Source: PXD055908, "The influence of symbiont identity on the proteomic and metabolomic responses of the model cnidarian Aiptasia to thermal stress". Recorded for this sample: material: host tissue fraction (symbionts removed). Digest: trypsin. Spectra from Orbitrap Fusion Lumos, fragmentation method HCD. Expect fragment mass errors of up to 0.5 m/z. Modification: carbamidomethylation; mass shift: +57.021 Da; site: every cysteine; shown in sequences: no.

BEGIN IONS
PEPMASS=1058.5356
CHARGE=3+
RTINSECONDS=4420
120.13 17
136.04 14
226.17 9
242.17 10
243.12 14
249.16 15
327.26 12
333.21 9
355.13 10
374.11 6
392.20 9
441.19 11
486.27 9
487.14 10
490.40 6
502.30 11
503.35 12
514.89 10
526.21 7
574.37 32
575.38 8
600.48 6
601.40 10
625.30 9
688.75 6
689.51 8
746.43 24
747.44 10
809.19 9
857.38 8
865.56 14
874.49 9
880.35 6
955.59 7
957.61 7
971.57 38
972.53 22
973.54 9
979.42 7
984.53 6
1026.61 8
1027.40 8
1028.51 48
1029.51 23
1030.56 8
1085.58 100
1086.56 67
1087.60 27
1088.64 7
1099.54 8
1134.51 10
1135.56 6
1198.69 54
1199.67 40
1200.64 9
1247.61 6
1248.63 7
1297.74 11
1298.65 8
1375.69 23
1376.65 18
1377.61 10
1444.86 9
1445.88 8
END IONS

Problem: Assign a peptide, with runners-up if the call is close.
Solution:
- YLDEETVFHLQPSGLFVIGGPQGDAGLTGR [99%]

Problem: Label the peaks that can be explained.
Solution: 1085.58 [y12+] | 1086.56 [y12+ isotope] | 1198.69 [y13+] | 1028.51 [y11+] | 1199.67 [y13+ isotope] | 971.57 [y10+] | 574.37 [y6+] | 746.43 [y8+] | 1029.51 [y11+ isotope] | 1375.69 [b11+] | 972.53 [y10+ isotope] | 1376.65 [b11+ isotope] | 120.13 [immonium F] | 249.16 [a2+] | 136.04 [immonium Y] | 865.56 [b15++] | 503.35 [y5+] | 1297.74 [y14+] | 747.44 [y8+ isotope] | 1134.51 [b9+] | 514.89 [y11++] | 1444.86 [y15+] | 874.49 [y9+] | 392.20 [b3+] | 333.21 [y3+] | 486.27 [y5-NH3+ or y10++] | 809.19 [b14++] | 1298.65 [y14+ isotope] | 1445.88 [y15+ isotope] | 575.38 [y6+ isotope] | 689.51 [y7+] | 1135.56 [b9+ isotope] | 1247.61 [b10+]

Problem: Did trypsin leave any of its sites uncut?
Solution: Zero.

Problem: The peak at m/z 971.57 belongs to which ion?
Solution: At m/z 971.57: y10+, corresponding to the last 10 residues (PQGDAGLTGR), charge 1+.

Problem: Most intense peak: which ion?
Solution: m/z 1085.58 is due to y12+, that is, the last 12 residues (GGPQGDAGLTGR), charge 1+.

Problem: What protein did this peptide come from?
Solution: S-adenosylmethionine synthase (A0A913XDA1), residues 251 to 280; the same sequence is also encoded elsewhere (other genes: 1).